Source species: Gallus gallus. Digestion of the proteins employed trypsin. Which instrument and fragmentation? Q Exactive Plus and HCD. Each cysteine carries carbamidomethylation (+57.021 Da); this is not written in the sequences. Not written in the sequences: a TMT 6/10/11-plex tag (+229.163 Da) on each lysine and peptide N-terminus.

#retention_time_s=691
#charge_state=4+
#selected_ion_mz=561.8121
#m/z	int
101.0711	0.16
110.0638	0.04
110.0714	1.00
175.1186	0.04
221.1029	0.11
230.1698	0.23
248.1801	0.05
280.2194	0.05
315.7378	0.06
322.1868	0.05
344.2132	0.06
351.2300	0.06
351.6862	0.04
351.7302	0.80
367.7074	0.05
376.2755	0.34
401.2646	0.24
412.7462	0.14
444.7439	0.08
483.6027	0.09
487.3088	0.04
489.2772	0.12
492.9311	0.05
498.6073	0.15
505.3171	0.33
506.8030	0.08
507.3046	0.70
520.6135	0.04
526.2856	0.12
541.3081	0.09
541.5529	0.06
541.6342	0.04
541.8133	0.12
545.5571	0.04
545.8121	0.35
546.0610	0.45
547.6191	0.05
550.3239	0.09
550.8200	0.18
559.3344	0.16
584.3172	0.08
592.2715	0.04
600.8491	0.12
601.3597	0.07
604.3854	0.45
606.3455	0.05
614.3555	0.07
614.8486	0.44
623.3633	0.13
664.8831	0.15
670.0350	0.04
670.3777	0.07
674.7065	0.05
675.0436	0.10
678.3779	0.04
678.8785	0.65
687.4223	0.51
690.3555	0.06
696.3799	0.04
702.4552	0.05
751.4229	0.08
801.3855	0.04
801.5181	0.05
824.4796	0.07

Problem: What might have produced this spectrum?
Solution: KDVPDSQQHM[+15.9949]VEK
Confidence in the match: 99%

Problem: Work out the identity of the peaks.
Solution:
101.0711: imm. Q
110.0714: imm. H
230.1698: tag ion
351.7302: b2^2
376.2755: y1
401.2646: b3^2
412.7462: y5-64^2
444.7439: y5^2
487.3088: y2-18
498.6073: b9^3
505.3171: y2
507.3046: b5^2
541.8133: b6-18^2
545.8121: precursor-64^4
546.0610: precursor-64^4 iso1
547.6191: b10^3
550.8200: b6^2
604.3854: y3
614.8486: b7^2
678.8785: b8^2
687.4223: y4-64
702.4552: b2
751.4229: y4
801.5181: b3
824.4796: y5-64

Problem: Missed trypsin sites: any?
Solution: The count is 1, after K1.

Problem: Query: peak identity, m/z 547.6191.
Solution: At m/z 547.6191: b10^3, corresponding to the first 10 residues (KDVPDSQQHM), charge 3+.

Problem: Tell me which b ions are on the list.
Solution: b2, b3, b5, b6, b7, b8, b9 and b10.

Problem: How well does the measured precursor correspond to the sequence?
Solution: The deviation from the calculated m/z of 561.8120 is +0.2 ppm.